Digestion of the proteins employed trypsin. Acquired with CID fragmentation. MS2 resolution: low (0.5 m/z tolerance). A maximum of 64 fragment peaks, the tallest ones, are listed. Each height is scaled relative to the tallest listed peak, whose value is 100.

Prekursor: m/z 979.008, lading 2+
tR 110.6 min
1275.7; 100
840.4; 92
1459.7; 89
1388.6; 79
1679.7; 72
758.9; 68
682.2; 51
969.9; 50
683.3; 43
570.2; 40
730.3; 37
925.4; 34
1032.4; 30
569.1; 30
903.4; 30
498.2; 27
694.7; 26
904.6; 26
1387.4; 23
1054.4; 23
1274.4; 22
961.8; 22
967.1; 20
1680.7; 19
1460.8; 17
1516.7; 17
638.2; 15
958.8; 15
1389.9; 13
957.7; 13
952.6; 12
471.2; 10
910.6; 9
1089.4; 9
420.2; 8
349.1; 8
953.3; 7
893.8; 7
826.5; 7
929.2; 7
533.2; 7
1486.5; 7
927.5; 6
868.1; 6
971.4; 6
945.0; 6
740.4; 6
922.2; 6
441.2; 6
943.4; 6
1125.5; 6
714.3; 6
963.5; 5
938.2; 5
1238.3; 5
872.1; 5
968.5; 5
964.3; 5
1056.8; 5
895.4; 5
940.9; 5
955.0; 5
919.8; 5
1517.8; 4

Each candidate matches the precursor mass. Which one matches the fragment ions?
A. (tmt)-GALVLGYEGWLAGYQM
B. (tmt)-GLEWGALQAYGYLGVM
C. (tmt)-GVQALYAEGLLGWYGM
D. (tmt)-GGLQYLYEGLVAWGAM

The answer is A. Count the b and y ions that match: 22 for A, 0 for B, 0 for C and 1 for D.

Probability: 99%
Explained peaks:
| m/z | ion |
|---|---|
| 441.2 | y3 |
| 471.2 | b3 |
| 498.2 | y4 |
| 569.1 | y5 |
| 570.2 | b4 |
| 682.2 | y6 |
| 740.4 | b6 |
| 868.1 | y7 |
| 903.4 | b7 |
| 925.4 | y8 |
| 969.9 | parent-18^2+ |
| 1032.4 | b8 |
| 1054.4 | y9 |
| 1089.4 | b9 |
| 1274.4 | y11 |
| 1275.7 | b10 |
| 1387.4 | y12 |
| 1388.6 | b11 |
| 1459.7 | b12 |
| 1460.8 | b12 isotope |
| 1486.5 | y13 |
| 1516.7 | b13 |
| 1517.8 | b13 isotope |
| 1679.7 | b14 |
| 1680.7 | b14 isotope |